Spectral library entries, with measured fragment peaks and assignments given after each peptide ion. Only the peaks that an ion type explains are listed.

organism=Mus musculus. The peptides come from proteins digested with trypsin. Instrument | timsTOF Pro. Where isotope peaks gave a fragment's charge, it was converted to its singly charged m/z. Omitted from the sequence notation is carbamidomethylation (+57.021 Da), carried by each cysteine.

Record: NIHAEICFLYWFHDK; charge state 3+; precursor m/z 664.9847
[
399.198=14 y3,
546.264=53 y4,
565.271=39 b5,
678.354=73 b6,
732.344=90 y5,
838.381=44 b7,
883.412=34 y13^2,
895.410=100 y6,
985.453=25 b8,
1008.493=24 y7
]
Confidence: secure

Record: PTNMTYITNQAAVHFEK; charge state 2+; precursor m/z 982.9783
[
444.196=2 b4,
545.236=4 b5,
560.281=6 y4,
659.346=4 y5,
690.290=3 b6-H2O,
708.302=5 b6,
730.383=2 y6,
1043.514=2 y9,
1144.568=4 y10,
1257.654=3 y11,
1766.839=4 y15,
1964.948=100 precursor
]
Confidence: secure